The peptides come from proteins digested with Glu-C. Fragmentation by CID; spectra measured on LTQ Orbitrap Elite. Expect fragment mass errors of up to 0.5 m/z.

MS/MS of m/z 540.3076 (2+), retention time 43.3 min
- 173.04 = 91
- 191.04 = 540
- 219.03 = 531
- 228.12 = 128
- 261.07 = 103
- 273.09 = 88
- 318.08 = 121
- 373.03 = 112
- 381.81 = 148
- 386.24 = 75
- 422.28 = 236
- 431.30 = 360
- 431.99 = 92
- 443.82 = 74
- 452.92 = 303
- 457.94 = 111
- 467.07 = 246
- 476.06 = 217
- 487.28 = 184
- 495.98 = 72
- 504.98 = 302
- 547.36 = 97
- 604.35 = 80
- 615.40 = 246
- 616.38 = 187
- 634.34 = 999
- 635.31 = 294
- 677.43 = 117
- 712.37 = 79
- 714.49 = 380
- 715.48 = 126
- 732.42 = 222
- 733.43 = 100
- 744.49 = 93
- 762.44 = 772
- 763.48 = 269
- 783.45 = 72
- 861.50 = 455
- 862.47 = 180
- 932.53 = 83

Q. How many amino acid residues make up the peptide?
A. Peptide length = 10 residues.

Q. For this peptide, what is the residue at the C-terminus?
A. E, glutamate.

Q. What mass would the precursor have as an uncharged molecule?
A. The value is 1078.601 Da, the product of (m/z − 1.00728) and 2.

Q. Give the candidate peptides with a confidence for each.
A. AFVKTGKSLE
Est. probability: 99%

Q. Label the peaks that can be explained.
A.
* 191.04 = a2
* 219.03 = b2
* 261.07 = y2
* 318.08 = b3
* 381.81 = y7^2+
* 422.28 = y8-H2O^2+
* 431.30 = y8^2+
* 495.98 = y9-H2O^2+
* 504.98 = y9^2+
* 547.36 = b5
* 604.35 = b6
* 634.34 = y6
* 635.31 = y6 isotope
* 714.49 = b7-H2O
* 715.48 = b7-H2O isotope
* 732.42 = b7
* 733.43 = b7 isotope
* 744.49 = y7-H2O
* 762.44 = y7
* 763.48 = y7 isotope
* 861.50 = y8
* 862.47 = y8 isotope
* 932.53 = b9

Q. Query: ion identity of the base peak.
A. m/z 634.34 = y6; the last 6 residues (TGKSLE), charge 1+.

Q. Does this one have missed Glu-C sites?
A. None were missed.

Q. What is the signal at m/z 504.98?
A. The peak at m/z 504.98 is the ion y9^2+, which here means the last 9 residues (FVKTGKSLE), charge 2+.